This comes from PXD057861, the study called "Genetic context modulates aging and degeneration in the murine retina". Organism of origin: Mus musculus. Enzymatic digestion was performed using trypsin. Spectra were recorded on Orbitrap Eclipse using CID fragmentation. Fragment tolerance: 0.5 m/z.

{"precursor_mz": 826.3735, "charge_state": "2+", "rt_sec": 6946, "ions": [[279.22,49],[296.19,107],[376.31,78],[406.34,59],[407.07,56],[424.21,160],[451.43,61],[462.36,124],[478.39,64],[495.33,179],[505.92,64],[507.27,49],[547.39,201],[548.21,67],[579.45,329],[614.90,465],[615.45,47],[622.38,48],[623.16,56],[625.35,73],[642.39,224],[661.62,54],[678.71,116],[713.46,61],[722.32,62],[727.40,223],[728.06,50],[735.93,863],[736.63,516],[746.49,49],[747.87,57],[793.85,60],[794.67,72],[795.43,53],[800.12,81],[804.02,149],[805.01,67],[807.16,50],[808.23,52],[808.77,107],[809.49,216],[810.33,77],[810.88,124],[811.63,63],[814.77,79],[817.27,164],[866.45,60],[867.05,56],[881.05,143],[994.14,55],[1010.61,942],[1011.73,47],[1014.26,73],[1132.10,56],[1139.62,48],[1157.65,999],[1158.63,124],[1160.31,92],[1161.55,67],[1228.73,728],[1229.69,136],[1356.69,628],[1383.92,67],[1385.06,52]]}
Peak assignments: y2 at 296.19 | y3 at 424.21 | y4 at 495.33 | y5 at 642.39 | b1 at 376.31 | b2 at 507.27 | b3 at 622.38 | b6 at 1010.61 | b7 at 1157.65 | b8 at 1228.73 | b9 at 1356.69 | y2-NH3 at 279.22 | y3-H2O at 406.34 | y5-NH3 at 625.35 | b7-H2O at 1139.62 | p-H2O^2+ at 817.27 | b6 13C at 1011.73 | b7 13C at 1158.63 | b8 13C at 1229.69
Top candidate: [+304.2071]-AMDSDWFAQNY
Probability: 99%
Next best: none found
Modifications: a TMTpro tag on the N-terminus
Molecular formula: C68[13C]7H103N15[15N]2O23S
Calculated mass: 1650.7309 Da
Precursor mass error: +0.9 ppm
Explained intensity: 47%
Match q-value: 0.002
Protein match: Trifunctional enzyme subunit beta, mitochondrial (Hadhb, Q99JY0)
Position in protein: 393-403
Observed mass: 1650.732 Da
Order taken from the database: S4-W6, N10-Y11